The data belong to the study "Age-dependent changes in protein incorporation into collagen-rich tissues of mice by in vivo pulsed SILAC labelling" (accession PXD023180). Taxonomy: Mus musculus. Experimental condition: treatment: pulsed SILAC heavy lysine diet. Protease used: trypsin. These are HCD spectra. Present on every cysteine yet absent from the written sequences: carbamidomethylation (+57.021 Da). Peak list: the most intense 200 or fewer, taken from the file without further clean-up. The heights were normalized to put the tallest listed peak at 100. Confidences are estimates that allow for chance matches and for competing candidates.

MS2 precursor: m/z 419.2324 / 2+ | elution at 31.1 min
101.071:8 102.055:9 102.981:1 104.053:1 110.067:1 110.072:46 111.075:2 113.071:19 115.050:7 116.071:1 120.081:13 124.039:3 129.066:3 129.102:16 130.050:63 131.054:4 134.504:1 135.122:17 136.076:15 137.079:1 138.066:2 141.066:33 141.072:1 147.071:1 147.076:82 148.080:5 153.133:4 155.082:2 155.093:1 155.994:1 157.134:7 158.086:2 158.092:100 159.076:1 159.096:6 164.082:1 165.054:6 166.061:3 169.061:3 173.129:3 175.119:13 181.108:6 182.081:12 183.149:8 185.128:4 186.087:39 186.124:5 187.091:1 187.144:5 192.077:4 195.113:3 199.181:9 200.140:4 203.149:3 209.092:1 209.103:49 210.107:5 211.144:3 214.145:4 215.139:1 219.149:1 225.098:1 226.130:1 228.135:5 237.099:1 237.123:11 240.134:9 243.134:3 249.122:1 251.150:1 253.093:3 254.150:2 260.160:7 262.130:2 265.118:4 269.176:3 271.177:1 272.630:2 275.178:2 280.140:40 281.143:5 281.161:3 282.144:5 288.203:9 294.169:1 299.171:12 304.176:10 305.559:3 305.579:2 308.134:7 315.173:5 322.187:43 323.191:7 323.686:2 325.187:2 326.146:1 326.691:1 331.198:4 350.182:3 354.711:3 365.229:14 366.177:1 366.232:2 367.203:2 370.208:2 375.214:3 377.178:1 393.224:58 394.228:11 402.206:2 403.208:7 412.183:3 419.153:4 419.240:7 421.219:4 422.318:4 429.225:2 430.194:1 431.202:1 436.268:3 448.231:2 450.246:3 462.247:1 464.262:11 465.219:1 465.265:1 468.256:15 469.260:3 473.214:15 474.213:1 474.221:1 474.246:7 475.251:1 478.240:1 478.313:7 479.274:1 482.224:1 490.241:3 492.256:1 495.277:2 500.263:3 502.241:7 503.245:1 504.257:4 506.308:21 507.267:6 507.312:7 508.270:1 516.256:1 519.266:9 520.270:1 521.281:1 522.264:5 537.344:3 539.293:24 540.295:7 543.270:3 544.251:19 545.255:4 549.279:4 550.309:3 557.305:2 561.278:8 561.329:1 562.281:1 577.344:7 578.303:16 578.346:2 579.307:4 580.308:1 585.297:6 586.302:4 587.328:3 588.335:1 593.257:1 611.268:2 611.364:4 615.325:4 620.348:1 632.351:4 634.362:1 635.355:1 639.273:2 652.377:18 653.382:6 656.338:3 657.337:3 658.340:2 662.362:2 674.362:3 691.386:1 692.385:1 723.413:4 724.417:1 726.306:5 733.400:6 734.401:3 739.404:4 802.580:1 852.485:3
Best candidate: NALAHALQ (confident)
Modified residues: none
Monoisotopic mass: 836.4505 Da
Error: -0.2 ppm
Explained intensity: 50%
Bond coverage: 7 of 7
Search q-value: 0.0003
Precursor neutral mass: 836.450 Da
Order not shown by the fragments: none
Annotated peaks: 147.076 is y1, 260.160 is y2, 331.198 is y3, 468.256 is y4, 539.293 is y5, 652.377 is y6, 326.691 is y6(2+), 723.413 is y7, 186.087 is b2, 299.171 is b3, 370.208 is b4, 507.267 is b5, 578.303 is b6, 691.386 is b7, 129.066 is y1-H2O, 130.050 is y1-NH3, 243.134 is y2-NH3, 450.246 is y4-H2O, 522.264 is y5-NH3, 635.355 is y6-NH3, 169.061 is b2-NH3, 281.161 is b3-H2O, 282.144 is b3-NH3, 490.241 is b5-NH3, 561.278 is b6-NH3, 674.362 is b7-NH3, 158.092 is a2, 271.177 is a3, 479.274 is a5, 550.309 is a6, 280.140 is AHA internal, 322.187 is LAH internal, 393.224 is ALAH internal, 101.071 is Imm-Q, 110.072 is Imm-H, 111.075 is Imm-H 13C, 131.054 is y1-NH3 13C, 148.080 is y1 13C, 159.096 is a2 13C, 187.091 is b2 13C, 281.143 is AHA internal 13C, 323.191 is LAH internal 13C, 394.228 is ALAH internal 13C, 469.260 is y4 13C, 508.270 is b5 13C, 540.295 is y5 13C, 562.281 is b6-NH3 13C, 579.307 is b6 13C, 580.308 is b6 13C2, 653.382 is y6 13C, 692.385 is b7 13C, 724.417 is y7 13C